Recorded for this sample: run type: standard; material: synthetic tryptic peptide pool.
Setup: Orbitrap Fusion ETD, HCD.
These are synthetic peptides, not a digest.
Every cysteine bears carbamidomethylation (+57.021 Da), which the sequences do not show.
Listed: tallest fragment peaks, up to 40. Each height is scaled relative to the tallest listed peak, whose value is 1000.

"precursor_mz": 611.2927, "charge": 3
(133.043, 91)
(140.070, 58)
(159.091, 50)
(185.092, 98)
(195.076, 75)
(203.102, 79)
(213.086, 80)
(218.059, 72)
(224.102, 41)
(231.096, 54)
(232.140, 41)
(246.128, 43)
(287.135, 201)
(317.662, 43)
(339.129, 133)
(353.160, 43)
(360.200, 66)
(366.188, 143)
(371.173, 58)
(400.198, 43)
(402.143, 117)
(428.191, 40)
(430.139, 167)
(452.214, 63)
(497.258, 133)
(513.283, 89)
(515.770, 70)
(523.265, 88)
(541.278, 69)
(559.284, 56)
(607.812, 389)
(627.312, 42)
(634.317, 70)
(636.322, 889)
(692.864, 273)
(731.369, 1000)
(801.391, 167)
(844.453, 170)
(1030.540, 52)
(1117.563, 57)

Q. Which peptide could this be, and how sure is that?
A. ETGCLGPSWLPHHQGR
ID confidence: 0.99
Not ruled out: n/a

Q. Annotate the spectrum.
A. y6 at 731.37; y11(2+) at 636.32; y10(2+) at 607.81; y12(2+) at 692.86; y7 at 844.45; b4-18 at 430.14; y14(2+) at 801.39; y6(2+) at 366.19; y4 at 497.26; int(PS) at 185.09; C(cam) immonium at 133.04; b2-18 at 213.09; a2 at 203.10; int(GC) at 218.06; y8(2+) at 515.77; y5 at 634.32; y3 at 360.20; int(PSW) at 371.17; y9 at 1117.56; y9(2+) at 559.28; b2 at 231.10; y8 at 1030.54; W immonium at 159.09; y5(2+) at 317.66; int(PSW-18) at 353.16; y11-18(2+) at 627.31; y2 at 232.14; int(CLGP) at 428.19

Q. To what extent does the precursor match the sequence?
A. A theoretical m/z of 611.2934 puts the error at -1.2 ppm.

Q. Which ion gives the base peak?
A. The ion at m/z 731.369 is y6, corresponding to the last 6 residues (PHHQGR), charge 1+.

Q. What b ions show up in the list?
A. b2.